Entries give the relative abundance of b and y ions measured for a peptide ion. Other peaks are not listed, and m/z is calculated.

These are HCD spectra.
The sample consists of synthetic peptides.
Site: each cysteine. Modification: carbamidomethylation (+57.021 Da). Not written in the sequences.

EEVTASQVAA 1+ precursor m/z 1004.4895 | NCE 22
388.219 -- 7 [y4+]
475.251 -- 10 [y5+]
530.246 -- 10 [b5+]
546.288 -- 3 [y6+]
617.278 -- 9 [b6+]
647.336 -- 8 [y7+]
745.336 -- 29 [b7+]
746.404 -- 4 [y8+]
844.405 -- 100 [b8+]
915.442 -- 35 [b9+]

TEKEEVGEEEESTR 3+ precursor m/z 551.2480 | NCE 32
175.119 -- 18 [y1+]
182.103 -- 1 [y3++]
231.098 -- 26 [b2+]
246.624 -- 1 [y4++]
276.167 -- 18 [y2+]
309.142 -- 3 [b5++]
311.146 -- 2 [y5++]
358.677 -- 3 [b6++]
359.193 -- 6 [b3+]
363.199 -- 77 [y3+]
375.667 -- 2 [y6++]
387.187 -- 11 [b7++]
440.188 -- 1 [y7++]
451.709 -- 6 [b8++]
468.699 -- 1 [y8++]
488.235 -- 12 [b4+]
492.241 -- 97 [y4+]
516.230 -- 6 [b9++]
518.233 -- 1 [y9++]
580.751 -- 2 [b10++]
617.278 -- 37 [b5+]
621.284 -- 100 [y5+]
711.323 -- 18 [y12++]
716.346 -- 24 [b6+]
750.326 -- 78 [y6+]
773.368 -- 19 [b7+]
775.844 -- 2 [y13++]
879.369 -- 13 [y7+]
902.410 -- 17 [b8+]
936.391 -- 29 [y8+]
1031.453 -- 6 [b9+]
1035.459 -- 2 [y9+]
1160.495 -- 1 [b10+]
1164.501 -- 2 [y10+]
1293.544 -- 2 [y11+]

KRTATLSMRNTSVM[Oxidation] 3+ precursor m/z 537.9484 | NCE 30
166.053 -- 96 [y1+]
265.122 -- 13 [y2+]
336.214 -- 2 [b6++]
379.730 -- 1 [b7++]
523.300 -- 1 [b9++]
558.336 -- 1 [b5+]
578.278 -- 2 [y10++]
580.322 -- 3 [b10++]
630.846 -- 6 [b11++]
674.362 -- 34 [b12++]
723.345 -- 4 [y6+]
723.896 -- 100 [b13++]
854.386 -- 2 [y7+]
941.418 -- 3 [y8+]

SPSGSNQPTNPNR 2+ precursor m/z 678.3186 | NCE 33
185.092 -- 22 [b2+]
386.215 -- 55 [y3+]
500.258 -- 13 [y4+]
634.803 -- 19 [y12++]
658.279 -- 24 [b7+]
698.358 -- 100 [y6+]
1027.492 -- 20 [y9+]
1084.513 -- 31 [y10+]
1171.545 -- 30 [y11+]

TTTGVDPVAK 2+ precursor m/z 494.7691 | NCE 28
147.113 -- 5 [y1+]
203.103 -- 41 [b2+]
218.150 -- 9 [y2+]
304.150 -- 1 [b3+]
314.687 -- 1 [y6++]
317.218 -- 1 [y3+]
343.198 -- 1 [y7++]
361.172 -- 1 [b4+]
393.721 -- 12 [y8++]
414.271 -- 53 [y4+]
444.245 -- 2 [y9++]
460.240 -- 1 [b5+]
529.298 -- 18 [y5+]
575.267 -- 1 [b6+]
628.366 -- 12 [y6+]
672.320 -- 1 [b7+]
685.388 -- 50 [y7+]
771.388 -- 1 [b8+]
786.436 -- 100 [y8+]
842.425 -- 1 [b9+]
887.483 -- 3 [y9+]

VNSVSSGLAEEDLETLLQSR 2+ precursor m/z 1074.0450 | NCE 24
175.119 -- 11 [y1+]
214.119 -- 19 [b2+]
262.151 -- 44 [y2+]
301.151 -- 39 [b3+]
390.210 -- 55 [y3+]
400.219 -- 14 [b4+]
487.251 -- 9 [b5+]
503.294 -- 62 [y4+]
574.283 -- 4 [b6+]
602.314 -- 3 [y10++]
616.378 -- 24 [y5+]
631.305 -- 8 [b7+]
717.425 -- 43 [y6+]
744.389 -- 23 [b8+]
815.426 -- 14 [b9+]
846.468 -- 35 [y7+]
874.439 -- 12 [y16++]
923.973 -- 6 [y17++]
944.468 -- 12 [b10+]
959.552 -- 19 [y8+]
967.489 -- 10 [y18++]
1024.511 -- 3 [y19++]
1073.511 -- 8 [b11+]
1188.538 -- 6 [b12+]
1203.622 -- 49 [y10+]
1301.622 -- 5 [b13+]
1332.664 -- 68 [y11+]
1403.701 -- 100 [y12+]
1430.665 -- 6 [b14+]
1516.785 -- 19 [y13+]
1531.712 -- 3 [b15+]
1573.807 -- 40 [y14+]
1644.796 -- 5 [b16+]
1660.839 -- 30 [y15+]
1747.871 -- 53 [y16+]
1757.880 -- 5 [b17+]
1846.939 -- 3 [y17+]
1885.939 -- 2 [b18+]
1933.971 -- 2 [y18+]
1972.971 -- 1 [b19+]

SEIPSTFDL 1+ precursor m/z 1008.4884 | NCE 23
217.082 -- 1 [b2+]
247.129 -- 1 [y2+]
330.166 -- 2 [b3+]
394.197 -- 1 [y3+]
427.219 -- 1 [b4+]
495.245 -- 1 [y4+]
514.251 -- 2 [b5+]
615.298 -- 5 [b6+]
679.330 -- 100 [y6+]
762.367 -- 13 [b7+]
792.414 -- 10 [y7+]
877.394 -- 5 [b8+]

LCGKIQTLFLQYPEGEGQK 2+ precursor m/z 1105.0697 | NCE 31
147.113 -- 4 [y1+]
274.122 -- 27 [b2+]
275.171 -- 1 [y2+]
331.143 -- 11 [b3+]
332.193 -- 23 [y3+]
459.238 -- 23 [b4+]
461.235 -- 7 [y4+]
518.257 -- 26 [y5+]
572.323 -- 36 [b5+]
647.299 -- 2 [y6+]
700.381 -- 17 [b6+]
744.352 -- 100 [y7+]
801.429 -- 11 [b7+]
907.416 -- 41 [y8+]
914.513 -- 12 [b8+]
968.512 -- 1 [y17++]
1035.474 -- 13 [y9+]
1061.581 -- 8 [b9+]
1148.558 -- 17 [y10+]
1174.665 -- 6 [b10+]
1295.627 -- 17 [y11+]
1302.724 -- 5 [b11+]
1408.711 -- 5 [y12+]
1465.787 -- 4 [b12+]
1509.758 -- 6 [y13+]
1637.817 -- 1 [y14+]